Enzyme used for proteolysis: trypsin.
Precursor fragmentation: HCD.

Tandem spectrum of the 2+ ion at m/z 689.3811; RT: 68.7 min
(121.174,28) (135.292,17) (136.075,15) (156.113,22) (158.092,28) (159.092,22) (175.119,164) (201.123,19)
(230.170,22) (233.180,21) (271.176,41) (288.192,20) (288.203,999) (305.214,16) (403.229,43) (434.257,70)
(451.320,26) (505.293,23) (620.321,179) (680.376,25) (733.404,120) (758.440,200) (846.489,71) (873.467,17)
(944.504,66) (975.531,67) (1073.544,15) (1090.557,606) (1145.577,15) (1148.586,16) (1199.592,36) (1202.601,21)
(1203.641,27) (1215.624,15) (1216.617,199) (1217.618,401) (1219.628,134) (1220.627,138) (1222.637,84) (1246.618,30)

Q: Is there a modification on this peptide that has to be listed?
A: Yes, the peptide is modified: a TMTpro tag on the N-terminus.

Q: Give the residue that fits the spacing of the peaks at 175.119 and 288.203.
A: gap=113.084; residue=leucine or isoleucine (L/I); residue mass=113.084

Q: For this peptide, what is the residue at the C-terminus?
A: Arginine [R].

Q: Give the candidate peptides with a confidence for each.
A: (tmtpro)-EADLLEDIR [secure]

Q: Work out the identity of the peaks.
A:
- 158.09: y1-NH3
- 175.12: y1
- 271.18: y2-NH3
- 288.20: y2
- 305.21: intact tag
- 403.23: y3
- 434.26: b1
- 505.29: b2
- 620.32: b3
- 680.38: prec-H2O++
- 733.40: b4
- 758.44: y6
- 846.49: b5
- 873.47: y7
- 944.50: y8
- 975.53: b6
- 1090.56: b7
- 1203.64: b8

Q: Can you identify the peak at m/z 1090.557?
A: m/z 1090.557, ion b7, the first 7 residues (EADLLED), charge 1+.